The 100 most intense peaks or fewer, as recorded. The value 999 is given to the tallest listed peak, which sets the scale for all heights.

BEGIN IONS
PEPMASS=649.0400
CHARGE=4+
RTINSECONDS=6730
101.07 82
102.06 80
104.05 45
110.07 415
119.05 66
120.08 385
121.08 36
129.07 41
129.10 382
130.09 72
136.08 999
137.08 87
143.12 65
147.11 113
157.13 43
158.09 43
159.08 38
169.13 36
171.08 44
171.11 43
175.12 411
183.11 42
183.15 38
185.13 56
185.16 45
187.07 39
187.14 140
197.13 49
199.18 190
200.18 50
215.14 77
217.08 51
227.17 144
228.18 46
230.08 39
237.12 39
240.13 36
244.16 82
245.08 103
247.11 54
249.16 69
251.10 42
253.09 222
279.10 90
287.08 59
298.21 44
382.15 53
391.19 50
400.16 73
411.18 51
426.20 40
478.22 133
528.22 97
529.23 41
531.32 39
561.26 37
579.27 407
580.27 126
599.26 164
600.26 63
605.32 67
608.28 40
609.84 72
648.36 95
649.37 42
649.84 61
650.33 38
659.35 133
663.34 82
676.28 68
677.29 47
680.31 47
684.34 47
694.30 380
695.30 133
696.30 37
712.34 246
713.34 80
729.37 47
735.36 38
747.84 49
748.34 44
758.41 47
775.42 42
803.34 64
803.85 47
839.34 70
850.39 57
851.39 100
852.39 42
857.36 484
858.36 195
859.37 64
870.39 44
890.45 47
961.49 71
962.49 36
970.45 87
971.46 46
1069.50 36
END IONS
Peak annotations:
mz,ion
175.12,y1 +R
391.19,y3 +TD
478.22,y4 +S
579.27,y5 +T
694.30,y6 +D
857.36,y7 +Y
970.45,y8 +I
253.09,b2 +HD
400.16,b3 +F
528.22,b4 +Q
599.26,b5 +A
712.34,b6 +L
680.31,b12²⁺
158.09,y1-NH3
561.26,y5-H2O
676.28,y6-H2O
839.34,y7-H2O
382.15,b3-H2O
684.34,a6
157.13,int(AL-CO)
185.13,int(AL)
187.14,int(TI-CO)
197.13,int(TI-H2O)
215.14,int(TI)
217.08,int(DT)
245.08,int(ED)
251.10,int(YD-CO)
279.10,int(YD)
101.07,Q immonium
102.06,E immonium
104.05,M immonium
110.07,H immonium
120.08,F immonium
136.08,Y immonium
121.08,F immonium iso1
137.08,Y immonium iso1
600.26,b5 iso1
677.29,y6-H2O iso1
695.30,y6 iso1
696.30,y6 iso2
713.34,b6 iso1
858.36,y7 iso1
859.37,y7 iso2
971.46,y8 iso1
Possible sequences:
1. HDFQALKEDMSGYTIYDTSTDR	0.90
Elemental formula: C111H165N29O41S
Precursor mass error: -5.0 ppm
Cleavages seen: 13 of 21
Organism: Homo sapiens

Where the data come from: The sample is from Homo sapiens. Experimental condition: material: peripheral blood mononuclear cells; treatment: inflammatory stimulation; extract: cytoplasmic protein fraction; method: Q Exactive, shotgun LC-MS/MS. Cleaved with trypsin. Fragmented using HCD.